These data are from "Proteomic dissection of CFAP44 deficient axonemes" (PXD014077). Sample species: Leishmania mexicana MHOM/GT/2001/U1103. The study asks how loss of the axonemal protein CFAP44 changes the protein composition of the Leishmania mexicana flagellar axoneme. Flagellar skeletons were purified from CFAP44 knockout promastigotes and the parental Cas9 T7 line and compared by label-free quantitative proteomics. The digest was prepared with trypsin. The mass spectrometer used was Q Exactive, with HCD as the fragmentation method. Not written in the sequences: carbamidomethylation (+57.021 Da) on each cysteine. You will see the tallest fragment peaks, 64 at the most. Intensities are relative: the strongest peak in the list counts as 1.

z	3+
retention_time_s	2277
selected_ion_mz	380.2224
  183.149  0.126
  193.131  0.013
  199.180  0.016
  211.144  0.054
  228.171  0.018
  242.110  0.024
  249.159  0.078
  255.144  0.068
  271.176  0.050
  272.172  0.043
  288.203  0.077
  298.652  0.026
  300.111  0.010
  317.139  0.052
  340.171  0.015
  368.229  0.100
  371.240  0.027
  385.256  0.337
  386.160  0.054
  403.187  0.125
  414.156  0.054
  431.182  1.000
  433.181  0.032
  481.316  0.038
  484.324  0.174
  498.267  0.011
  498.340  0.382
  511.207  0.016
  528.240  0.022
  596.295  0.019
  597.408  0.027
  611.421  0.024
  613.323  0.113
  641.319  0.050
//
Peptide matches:
* RCNPILPLR (near certain)
PTMs: only the fixed ones
Elemental formula: C49H87N17O12S
Calculated monoisotopic mass: 1137.6441 Da
Explained intensity: 80%
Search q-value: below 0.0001
Protein match: Small ribosomal subunit protein eS1 (LmxM_34_0400a_1, E8NHI0)
Neutral mass: 1137.645 Da
Annotated peaks:
  288.203 y2
  385.256 y3
  193.131 y3²⁺
  498.340 y4
  611.421 y5
  317.139 b2
  431.182 b3
  641.319 b5
  271.176 y2-NH3
  368.229 y3-NH3
  481.316 y4-NH3
  300.111 b2-NH3
  414.156 b3-NH3
  511.207 b4-NH3
  403.187 a3
  613.323 a5
  183.149 int PI-CO
  211.144 int PI